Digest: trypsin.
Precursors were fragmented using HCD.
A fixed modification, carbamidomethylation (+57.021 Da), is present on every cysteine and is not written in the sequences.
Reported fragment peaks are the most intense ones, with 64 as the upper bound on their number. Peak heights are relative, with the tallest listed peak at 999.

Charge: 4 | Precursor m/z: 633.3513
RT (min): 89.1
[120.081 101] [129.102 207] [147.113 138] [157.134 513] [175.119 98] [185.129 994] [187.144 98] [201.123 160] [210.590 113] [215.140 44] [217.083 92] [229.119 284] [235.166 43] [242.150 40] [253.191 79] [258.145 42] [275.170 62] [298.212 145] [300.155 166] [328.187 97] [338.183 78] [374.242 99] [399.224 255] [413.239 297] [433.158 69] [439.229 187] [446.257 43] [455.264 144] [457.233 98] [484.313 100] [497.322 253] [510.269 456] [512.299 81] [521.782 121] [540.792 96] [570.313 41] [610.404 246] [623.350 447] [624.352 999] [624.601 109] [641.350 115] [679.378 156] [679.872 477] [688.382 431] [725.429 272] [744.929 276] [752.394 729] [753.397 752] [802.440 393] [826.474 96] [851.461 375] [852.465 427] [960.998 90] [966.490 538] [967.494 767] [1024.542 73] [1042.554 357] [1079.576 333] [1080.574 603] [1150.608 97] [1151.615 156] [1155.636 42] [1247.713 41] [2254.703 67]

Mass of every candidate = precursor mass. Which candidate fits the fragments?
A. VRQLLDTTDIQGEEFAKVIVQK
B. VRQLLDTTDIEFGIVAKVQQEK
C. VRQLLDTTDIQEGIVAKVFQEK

Choice A, VRQLLDTTDIQGEEFAKVIVQK. b and y ions with a match: 16 for A, 12 for B and 14 for C.

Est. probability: 0.99
Fragment ions:
- 147.113: y1
- 275.170: y2
- 374.242: y3
- 1247.713: y11
- 624.352: y11++
- 688.382: y12++
- 744.929: y13++
- 802.440: y14++
- 960.998: y17++
- 497.322: b4
- 610.404: b5
- 725.429: b6
- 826.474: b7
- 1042.554: b9
- 521.782: b9++
- 1155.636: b10
- 129.102: y1-H2O
- 258.145: y2-NH3
- 679.378: y12-H2O++
- 679.872: y12-NH3++
- 120.081: b2-NH3++
- 455.264: b8-H2O++
- 1024.542: b9-H2O
- 433.158: internal DTTD